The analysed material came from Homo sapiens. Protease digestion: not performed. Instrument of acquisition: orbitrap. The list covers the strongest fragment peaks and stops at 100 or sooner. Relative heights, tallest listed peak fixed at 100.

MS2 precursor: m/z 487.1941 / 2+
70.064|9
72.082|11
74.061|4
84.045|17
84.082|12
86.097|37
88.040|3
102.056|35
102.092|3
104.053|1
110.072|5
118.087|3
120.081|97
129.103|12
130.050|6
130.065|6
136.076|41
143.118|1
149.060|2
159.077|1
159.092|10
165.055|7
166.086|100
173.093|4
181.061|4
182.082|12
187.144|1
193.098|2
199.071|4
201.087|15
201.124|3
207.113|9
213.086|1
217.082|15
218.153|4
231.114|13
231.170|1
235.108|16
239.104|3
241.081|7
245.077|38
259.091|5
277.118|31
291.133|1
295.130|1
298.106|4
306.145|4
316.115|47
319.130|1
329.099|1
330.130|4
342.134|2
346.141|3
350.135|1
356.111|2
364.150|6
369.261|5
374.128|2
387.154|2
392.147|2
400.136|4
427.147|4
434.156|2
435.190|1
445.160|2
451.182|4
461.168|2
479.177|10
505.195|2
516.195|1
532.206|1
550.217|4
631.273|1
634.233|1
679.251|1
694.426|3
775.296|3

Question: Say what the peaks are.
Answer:
166.086 y1+ +F
295.130 y2+ +E
245.077 b2+ +DE
316.115 b3+ +A
479.177 b4+ +Y
550.217 b5+ +A
679.251 b6+ +E
277.118 y2-H2O+
298.106 b3-H2O+
461.168 b4-H2O+
532.206 b5-H2O+
88.040 a1+
217.082 a2+
451.182 a4+
173.093 internal-EA-CO
201.087 internal-EA
207.113 internal-AY-CO
235.108 internal-AY
241.081 internal-EE-H2O
259.091 internal-EE
306.145 internal-AYA
330.130 internal-AEE
346.141 internal-EAY-H2O
364.150 internal-EAY
435.190 internal-EAYA
84.045 imm. E-H2O
102.056 imm. E
120.081 imm. F
136.076 imm. Y

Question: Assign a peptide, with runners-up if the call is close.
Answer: DEAYAEEF (secure, 99%)

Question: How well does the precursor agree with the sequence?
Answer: The theoretical m/z is 487.1929, which gives an error of +2.5 ppm.

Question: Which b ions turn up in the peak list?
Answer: b2, b3, b4, b5 and b6.